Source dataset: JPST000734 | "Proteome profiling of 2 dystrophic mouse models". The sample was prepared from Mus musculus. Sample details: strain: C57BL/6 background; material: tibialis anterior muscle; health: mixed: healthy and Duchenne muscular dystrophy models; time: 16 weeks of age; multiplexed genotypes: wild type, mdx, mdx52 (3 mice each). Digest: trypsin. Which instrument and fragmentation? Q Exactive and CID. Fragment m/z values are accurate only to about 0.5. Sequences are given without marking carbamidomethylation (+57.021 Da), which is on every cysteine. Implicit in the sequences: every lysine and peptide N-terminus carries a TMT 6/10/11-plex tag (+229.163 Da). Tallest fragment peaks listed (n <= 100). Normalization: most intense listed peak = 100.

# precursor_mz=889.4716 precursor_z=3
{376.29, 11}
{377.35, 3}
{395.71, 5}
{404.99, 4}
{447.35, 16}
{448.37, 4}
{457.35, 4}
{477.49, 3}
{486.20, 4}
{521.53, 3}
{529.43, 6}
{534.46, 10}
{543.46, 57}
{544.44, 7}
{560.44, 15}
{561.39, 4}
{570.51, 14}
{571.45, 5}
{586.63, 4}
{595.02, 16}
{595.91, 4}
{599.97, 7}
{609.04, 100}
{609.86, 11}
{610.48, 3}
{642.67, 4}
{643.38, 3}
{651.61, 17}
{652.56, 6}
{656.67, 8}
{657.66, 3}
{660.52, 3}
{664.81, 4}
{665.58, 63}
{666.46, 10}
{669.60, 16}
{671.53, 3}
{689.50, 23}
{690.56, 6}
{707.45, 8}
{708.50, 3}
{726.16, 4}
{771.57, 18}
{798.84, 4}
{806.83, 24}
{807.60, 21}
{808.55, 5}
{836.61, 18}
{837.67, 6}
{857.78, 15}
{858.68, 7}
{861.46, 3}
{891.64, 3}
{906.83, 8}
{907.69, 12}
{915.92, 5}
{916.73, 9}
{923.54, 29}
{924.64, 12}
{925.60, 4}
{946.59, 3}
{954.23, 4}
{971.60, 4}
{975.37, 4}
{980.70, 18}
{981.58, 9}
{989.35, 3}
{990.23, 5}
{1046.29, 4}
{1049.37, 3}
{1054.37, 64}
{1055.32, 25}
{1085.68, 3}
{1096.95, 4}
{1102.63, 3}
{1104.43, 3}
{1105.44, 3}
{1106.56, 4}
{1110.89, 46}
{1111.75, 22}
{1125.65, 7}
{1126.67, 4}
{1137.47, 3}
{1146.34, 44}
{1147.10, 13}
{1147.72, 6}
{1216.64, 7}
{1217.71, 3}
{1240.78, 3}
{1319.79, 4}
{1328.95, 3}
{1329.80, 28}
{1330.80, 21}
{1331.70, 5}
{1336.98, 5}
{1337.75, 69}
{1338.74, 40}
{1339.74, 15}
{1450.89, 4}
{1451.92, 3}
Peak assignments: y1 at 376.29; y1 13C at 377.35; y2 at 447.35; y2 13C at 448.37; b2 at 457.35; b7²⁺ or y3-NH3 at 543.46; y3 at 560.44; y3 13C at 561.39; b3 at 570.51; b3 13C at 571.45; b8²⁺ at 609.04; b9²⁺ at 665.58; y10²⁺ at 669.60; y4 at 689.50; y4 13C at 690.56; b4 at 707.45; b4 13C at 708.50; b11²⁺ at 771.57; b12²⁺ at 806.83; y5 at 836.61; y5 13C at 837.67; y6 at 923.54; y6 13C at 924.64; b6 at 971.60; y15²⁺ or b15-H2O²⁺ at 980.70; b16²⁺ at 1054.37; b7 at 1085.68; b17²⁺ at 1110.89; y8 at 1125.65; y8 13C at 1126.67; b18²⁺ at 1146.34; b8 at 1216.64; b8 13C at 1217.71; y9 at 1240.78; b9 at 1329.80; b9 13C at 1330.80; y10 at 1337.75; y10 13C at 1338.74; y11 at 1450.89; y11 13C at 1451.92
Likeliest peptide: NIIHTYNMLPDAMSFELAK
Assignment confidence: 0.99
Other contenders: none
Mods: only the fixed ones | Molecular formula: C115[13C]8H194N26[15N]2O33S2 | Calculated monoisotopic mass: 2665.4014 Da | Intensity explained: 68% | Bond coverage: 16 of 18 | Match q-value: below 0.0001 | Protein: Nebulin (Neb, A0A571BF58) | Position in protein: 1890-1908 | Protein's organism: Mus musculus | Measured neutral mass: 2665.393 Da